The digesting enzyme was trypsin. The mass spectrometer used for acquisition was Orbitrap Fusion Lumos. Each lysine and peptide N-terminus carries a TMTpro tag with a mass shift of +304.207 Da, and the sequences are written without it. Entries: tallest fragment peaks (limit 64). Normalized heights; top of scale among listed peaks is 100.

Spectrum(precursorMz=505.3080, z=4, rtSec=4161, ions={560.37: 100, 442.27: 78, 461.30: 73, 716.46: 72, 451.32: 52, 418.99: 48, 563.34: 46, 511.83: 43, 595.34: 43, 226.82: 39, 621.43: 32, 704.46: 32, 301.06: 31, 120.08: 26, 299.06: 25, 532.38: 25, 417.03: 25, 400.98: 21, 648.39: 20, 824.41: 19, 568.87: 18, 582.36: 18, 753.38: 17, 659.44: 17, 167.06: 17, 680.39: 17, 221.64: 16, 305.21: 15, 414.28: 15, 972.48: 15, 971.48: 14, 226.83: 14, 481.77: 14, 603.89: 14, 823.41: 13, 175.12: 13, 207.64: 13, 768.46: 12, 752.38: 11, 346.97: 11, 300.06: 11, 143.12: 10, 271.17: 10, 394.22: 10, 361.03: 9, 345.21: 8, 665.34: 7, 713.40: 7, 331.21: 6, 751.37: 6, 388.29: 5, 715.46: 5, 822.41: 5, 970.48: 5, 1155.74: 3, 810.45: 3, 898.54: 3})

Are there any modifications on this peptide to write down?
Yes. To report: oxidation on M12.

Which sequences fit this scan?
VGVVGIGGLGHM[Oxidation]GIK (high, 99%)

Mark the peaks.
- 305.21: cleaved tag
- 451.32: y1+
- 461.30: b2+
- 481.77: y6++
- 532.38: a3+
- 560.37: b3+
- 563.34: y9-CH4SO++
- 595.34: y9++
- 621.43: y3+
- 648.39: y11-CH4SO++
- 659.44: b4+
- 680.39: y11++
- 704.46: y4-CH4SO+
- 716.46: b5+
- 768.46: y4+
- 898.54: y6-CH4SO+

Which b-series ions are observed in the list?
b2, b3, b4 and b5.

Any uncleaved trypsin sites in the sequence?
Zero missed sites.

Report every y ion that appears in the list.
y1, y3, y4, y6, y9 and y11.

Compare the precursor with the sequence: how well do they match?
Theoretical m/z 505.3074; mass error +1.3 ppm.